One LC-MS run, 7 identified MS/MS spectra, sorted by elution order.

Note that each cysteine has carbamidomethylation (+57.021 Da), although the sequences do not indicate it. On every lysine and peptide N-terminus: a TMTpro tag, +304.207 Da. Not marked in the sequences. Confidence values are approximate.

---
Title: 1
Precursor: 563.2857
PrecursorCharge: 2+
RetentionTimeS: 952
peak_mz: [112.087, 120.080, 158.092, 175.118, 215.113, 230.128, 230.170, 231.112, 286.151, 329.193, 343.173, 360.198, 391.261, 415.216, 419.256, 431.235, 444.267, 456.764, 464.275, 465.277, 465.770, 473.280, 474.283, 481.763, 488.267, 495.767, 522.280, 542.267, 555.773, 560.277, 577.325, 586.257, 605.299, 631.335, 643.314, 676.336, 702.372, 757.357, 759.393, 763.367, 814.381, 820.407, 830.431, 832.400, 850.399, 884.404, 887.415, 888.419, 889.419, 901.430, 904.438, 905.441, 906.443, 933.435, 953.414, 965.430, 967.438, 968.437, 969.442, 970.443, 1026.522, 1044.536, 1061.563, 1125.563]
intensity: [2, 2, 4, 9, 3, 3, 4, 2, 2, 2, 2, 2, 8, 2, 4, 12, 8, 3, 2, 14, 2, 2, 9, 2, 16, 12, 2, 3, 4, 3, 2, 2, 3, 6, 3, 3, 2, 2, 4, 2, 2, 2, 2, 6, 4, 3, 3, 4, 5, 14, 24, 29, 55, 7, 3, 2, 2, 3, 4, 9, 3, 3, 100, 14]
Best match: NM[Oxidation]EAGAGR (0.90)
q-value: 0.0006; Protein match: Triokinase/FMN cyclase (Tkfc, Q8VC30); Precursor neutral mass: 1124.557 Da
Identified fragments:
175.118 → y1
360.198 → y4
431.235 → y5
560.277 → y6
419.256 → b1
158.092 → y1-17
215.113 → y2-17
286.151 → y3-17
343.173 → y4-17
542.267 → y6-18
643.314 → y7-64
631.335 → b3-64
702.372 → b4-64
759.393 → b5-64
830.431 → b6-64
933.435 → b7-18
391.261 → a1
1125.563 → precursor
112.087 → imm(R-17)

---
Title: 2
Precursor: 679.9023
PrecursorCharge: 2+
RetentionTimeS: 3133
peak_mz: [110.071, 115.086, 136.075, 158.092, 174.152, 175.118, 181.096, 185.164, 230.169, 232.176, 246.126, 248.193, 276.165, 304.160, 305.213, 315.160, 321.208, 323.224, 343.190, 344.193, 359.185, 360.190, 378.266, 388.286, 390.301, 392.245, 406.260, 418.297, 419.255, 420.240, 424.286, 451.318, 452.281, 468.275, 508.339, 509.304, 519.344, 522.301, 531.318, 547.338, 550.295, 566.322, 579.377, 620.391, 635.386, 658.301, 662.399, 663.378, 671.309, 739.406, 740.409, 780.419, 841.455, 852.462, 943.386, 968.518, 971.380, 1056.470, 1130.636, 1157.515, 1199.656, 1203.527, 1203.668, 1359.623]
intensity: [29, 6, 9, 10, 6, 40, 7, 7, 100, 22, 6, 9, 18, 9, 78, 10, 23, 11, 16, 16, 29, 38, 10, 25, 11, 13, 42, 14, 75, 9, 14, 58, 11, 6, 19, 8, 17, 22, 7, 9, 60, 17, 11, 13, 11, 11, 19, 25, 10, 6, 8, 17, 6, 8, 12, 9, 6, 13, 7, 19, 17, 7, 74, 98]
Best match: TLTCAGK (0.90)
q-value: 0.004; Precursor neutral mass: 1357.790 Da
Identified fragments:
451.318 → y1
508.339 → y2
579.377 → y3
739.406 → y4
406.260 → b1
519.344 → b2
620.391 → b3
780.419 → b4
378.266 → a1
305.213 → tag ion

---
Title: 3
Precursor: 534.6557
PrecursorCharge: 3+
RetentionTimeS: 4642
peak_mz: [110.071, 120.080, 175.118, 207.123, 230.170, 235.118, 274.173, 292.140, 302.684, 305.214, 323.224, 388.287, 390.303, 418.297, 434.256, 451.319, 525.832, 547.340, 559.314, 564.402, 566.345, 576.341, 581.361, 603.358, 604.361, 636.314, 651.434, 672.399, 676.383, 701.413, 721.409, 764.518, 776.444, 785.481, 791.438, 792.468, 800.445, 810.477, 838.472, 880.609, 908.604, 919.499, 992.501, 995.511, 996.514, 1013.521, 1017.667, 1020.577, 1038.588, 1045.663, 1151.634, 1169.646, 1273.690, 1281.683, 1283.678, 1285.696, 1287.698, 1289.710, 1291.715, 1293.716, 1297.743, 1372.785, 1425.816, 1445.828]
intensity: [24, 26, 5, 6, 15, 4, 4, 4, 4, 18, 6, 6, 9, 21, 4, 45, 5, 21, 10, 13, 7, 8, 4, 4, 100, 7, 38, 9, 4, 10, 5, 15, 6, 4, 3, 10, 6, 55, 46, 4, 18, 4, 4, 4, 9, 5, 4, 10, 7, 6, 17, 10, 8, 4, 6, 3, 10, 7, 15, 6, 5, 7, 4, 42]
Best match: RDILSFDK (0.95)
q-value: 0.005; Protein match: Scaffold attachment factor B2 (Safb2, Q80YR5); Precursor neutral mass: 1600.945 Da
Identified fragments:
451.319 → y1
566.345 → y2
800.445 → y4
576.341 → b2
1151.634 → b7
559.314 → b2-17
672.399 → b3-17
785.481 → b4-17
120.080 → imm(F)
305.214 → tag ion
Probable second peptide in the scan: LEGPHLSLK [z=3] - b2 547.340, y2 564.402, b3 604.361, y3 651.434, b4 701.413, y4 764.518, b5 838.472, b7 1038.588

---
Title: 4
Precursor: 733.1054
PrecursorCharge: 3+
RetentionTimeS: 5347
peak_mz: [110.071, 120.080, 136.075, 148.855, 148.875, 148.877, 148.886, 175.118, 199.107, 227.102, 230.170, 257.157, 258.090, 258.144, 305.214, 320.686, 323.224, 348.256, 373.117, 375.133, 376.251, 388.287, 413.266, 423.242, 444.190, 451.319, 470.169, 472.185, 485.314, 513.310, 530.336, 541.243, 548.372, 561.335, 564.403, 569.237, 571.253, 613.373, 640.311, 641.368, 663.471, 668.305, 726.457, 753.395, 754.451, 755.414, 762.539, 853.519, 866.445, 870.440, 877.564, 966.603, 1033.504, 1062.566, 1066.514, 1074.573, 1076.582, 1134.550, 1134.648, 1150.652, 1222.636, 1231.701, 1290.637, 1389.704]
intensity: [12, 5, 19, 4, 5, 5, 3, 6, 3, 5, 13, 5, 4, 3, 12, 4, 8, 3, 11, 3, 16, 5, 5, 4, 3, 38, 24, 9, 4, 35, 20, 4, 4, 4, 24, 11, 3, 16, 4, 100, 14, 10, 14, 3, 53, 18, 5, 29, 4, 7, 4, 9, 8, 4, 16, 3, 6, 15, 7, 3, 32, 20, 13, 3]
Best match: AHQLVLPPCDVVIK (0.99)
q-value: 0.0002; Precursor neutral mass: 2196.294 Da
Identified fragments:
451.319 → y1
564.403 → y2
663.471 → y3
762.539 → y4
877.564 → y5
1134.648 → y7
1231.701 → y8
376.251 → b1
513.310 → b2
257.157 → b2^2
641.368 → b3
754.451 → b4
853.519 → b5
966.603 → b6
348.256 → a1
485.314 → a2
613.373 → a3
726.457 → a4
258.090 → internal PC
373.117 → internal PCD
375.133 → internal CDV
470.169 → internal PPCD
472.185 → internal PCDV
569.237 → internal PPCDV
571.253 → internal PCDVV
668.305 → internal PPCDVV
110.071 → imm(H)
305.214 → tag ion

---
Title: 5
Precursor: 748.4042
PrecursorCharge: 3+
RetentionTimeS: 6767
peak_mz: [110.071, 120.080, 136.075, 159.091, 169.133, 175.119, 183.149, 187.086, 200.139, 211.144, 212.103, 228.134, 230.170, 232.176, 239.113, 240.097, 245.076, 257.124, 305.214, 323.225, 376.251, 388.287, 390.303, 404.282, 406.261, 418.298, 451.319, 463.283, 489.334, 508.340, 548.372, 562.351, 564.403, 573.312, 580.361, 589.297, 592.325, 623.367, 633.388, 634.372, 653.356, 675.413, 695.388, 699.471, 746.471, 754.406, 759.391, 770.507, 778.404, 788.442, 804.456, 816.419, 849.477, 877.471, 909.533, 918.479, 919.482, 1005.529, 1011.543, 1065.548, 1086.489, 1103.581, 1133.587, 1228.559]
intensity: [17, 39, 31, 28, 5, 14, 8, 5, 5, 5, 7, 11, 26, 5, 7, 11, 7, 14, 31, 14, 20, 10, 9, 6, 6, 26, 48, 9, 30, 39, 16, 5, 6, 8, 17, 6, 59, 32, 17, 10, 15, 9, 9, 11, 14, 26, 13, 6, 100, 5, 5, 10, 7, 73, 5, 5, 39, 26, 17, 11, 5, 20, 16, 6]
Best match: ASEWVQQVSGLMDGK (0.99)
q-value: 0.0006; Protein match: Alanine--tRNA ligase, cytoplasmic (Aars1, Q8BGQ7); Precursor neutral mass: 2242.191 Da
Identified fragments:
451.319 → y1
508.340 → y2
623.367 → y3
754.406 → y4
1011.543 → y7
376.251 → b1
463.283 → b2
592.325 → b3
778.404 → b4
877.471 → b5
1005.529 → b6
1133.587 → b7
849.477 → y5-18
200.139 → internal VQ-28
228.134 → internal VQ
257.124 → internal QQ
159.091 → imm(W)
305.214 → tag ion
Probable second peptide in the scan: IAWEDFLGDEADEK [z=3] - b2 489.334, y2 580.361, b3 675.413, y3 695.388, b4 804.456, b5 919.482

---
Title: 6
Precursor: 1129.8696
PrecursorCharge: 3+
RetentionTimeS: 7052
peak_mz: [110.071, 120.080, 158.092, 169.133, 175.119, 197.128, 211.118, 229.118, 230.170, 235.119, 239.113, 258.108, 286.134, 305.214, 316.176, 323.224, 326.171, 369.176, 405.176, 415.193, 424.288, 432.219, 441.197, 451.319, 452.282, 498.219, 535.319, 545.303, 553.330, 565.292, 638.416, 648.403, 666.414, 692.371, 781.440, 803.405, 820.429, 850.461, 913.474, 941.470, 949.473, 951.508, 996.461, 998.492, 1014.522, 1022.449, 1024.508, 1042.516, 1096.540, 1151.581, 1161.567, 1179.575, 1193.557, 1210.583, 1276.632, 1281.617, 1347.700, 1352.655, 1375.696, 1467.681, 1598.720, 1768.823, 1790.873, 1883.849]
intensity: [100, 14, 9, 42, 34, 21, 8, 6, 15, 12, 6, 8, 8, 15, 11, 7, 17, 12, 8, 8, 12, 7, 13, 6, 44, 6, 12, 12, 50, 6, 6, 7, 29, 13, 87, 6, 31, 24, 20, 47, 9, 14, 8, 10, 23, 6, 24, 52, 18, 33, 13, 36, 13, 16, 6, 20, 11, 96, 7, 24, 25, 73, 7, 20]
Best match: FTLDCTHPVEDGIMDAANFEQFLQER (0.99)
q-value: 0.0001; Protein match: Large ribosomal subunit protein eL22 (Rpl22, P67984); Precursor neutral mass: 3386.587 Da
Identified fragments:
175.119 → y1
432.219 → y3
545.303 → y4
692.371 → y5
820.429 → y6
949.473 → y7
1096.540 → y8
1210.583 → y9
1281.617 → y10
1352.655 → y11
1467.681 → y12
1598.720 → y13
1768.823 → y15
1883.849 → y16
452.282 → b1
553.330 → b2
666.414 → b3
781.440 → b4
941.470 → b5
1042.516 → b6
1179.575 → b7
1276.632 → b8
1375.696 → b9
158.092 → y1-17
415.193 → y3-17
803.405 → y6-17
1193.557 → y9-17
535.319 → b2-18
648.403 → b3-18
1024.508 → b6-18
1161.567 → b7-18
424.288 → a1
638.416 → a3
913.474 → a5
1014.522 → a6
1151.581 → a7
1347.700 → a9
169.133 → internal PV-28
197.128 → internal PV
211.118 → internal TH-28
229.118 → internal LD
235.119 → internal HP
239.113 → internal TH
258.108 → internal EQ
326.171 → internal PVE
405.176 → internal FEQ
441.197 → internal PVED
498.219 → internal PVEDG
110.071 → imm(H)
120.080 → imm(F)
305.214 → tag ion

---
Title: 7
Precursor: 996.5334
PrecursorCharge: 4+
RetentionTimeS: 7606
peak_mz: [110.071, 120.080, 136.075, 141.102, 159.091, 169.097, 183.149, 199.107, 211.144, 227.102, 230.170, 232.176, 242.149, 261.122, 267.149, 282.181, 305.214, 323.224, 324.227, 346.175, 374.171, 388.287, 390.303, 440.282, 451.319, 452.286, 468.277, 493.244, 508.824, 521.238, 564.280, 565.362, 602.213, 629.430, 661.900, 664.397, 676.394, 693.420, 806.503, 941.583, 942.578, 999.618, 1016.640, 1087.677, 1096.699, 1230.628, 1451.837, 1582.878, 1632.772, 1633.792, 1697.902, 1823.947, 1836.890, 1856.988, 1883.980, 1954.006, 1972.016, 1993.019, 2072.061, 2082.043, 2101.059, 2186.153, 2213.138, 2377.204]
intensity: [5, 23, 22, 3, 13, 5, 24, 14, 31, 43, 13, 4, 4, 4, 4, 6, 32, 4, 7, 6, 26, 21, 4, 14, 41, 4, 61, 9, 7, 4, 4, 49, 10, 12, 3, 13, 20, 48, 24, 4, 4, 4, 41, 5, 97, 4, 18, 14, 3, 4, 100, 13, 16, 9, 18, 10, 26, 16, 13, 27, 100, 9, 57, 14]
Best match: YPVKPEEMDWSELYPEFFAPLIQNK (0.99)
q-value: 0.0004; Protein match: tRNA (guanine-N(7)-)-methyltransferase (Mettl1, Q9Z120); Precursor neutral mass: 3982.104 Da
Identified fragments:
451.319 → y1
565.362 → y2
693.420 → y3
806.503 → y4
1016.640 → y6
508.824 → y6^2
1087.677 → y7
468.277 → b1
664.397 → b3
1096.699 → b4
661.900 → b6^2
1451.837 → b7
1582.878 → b8
1697.902 → b9
1883.980 → b10
2213.138 → b13
676.394 → y3-17
999.618 → y6-17
2082.043 → b12-18
440.282 → a1
141.102 → internal AP-28
169.097 → internal AP
183.149 → internal PL-28
199.107 → internal PE-28
211.144 → internal PL
227.102 → internal PE
242.149 → internal IQ
261.122 → internal YP
282.181 → internal APL
324.227 → internal PLI
374.171 → internal PEF
452.286 → internal PLIQ
521.238 → internal PEFF
602.213 → internal PEEMD
629.430 → internal PVK
120.080 → imm(F)
136.075 → imm(Y)
159.091 → imm(W)
305.214 → tag ion

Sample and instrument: Source species: Mus musculus. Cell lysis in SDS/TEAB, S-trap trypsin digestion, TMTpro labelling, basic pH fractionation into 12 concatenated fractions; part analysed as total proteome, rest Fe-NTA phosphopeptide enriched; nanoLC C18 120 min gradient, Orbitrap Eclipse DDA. Conditions of this sample: material: chondrocytes; extract: total protein (unenriched); fraction: 12. The protease here was trypsin.